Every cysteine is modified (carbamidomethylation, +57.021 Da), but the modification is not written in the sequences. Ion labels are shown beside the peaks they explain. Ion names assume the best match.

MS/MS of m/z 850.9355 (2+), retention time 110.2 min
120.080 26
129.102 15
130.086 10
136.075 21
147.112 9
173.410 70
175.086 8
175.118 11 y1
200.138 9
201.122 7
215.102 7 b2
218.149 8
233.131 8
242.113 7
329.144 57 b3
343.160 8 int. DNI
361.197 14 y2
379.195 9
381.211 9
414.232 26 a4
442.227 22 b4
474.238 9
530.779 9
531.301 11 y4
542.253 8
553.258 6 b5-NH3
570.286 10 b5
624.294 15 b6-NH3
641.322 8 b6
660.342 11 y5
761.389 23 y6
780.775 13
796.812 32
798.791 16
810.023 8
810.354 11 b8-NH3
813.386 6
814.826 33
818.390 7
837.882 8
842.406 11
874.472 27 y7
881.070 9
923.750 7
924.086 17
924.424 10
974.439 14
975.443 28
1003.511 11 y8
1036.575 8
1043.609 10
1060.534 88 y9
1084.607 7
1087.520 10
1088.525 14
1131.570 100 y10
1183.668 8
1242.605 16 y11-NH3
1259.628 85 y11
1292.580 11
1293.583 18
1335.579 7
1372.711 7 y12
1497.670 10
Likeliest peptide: VDNIQAGELTEGIWR, 0.99
Molecular formula: C74H117N21O25
Error: +2.1 ppm
Explained intensity: 50%
Protein match: FACT complex subunit SSRP1 (SSRP1, Q08945)
Protein's organism: Homo sapiens
Order not fixed by the main ion series: V1-D2, G12-I13

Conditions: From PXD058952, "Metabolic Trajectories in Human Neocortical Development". Origin (species): Homo sapiens. Cleaved with trypsin. Spectra were recorded on Orbitrap Fusion using HCD fragmentation.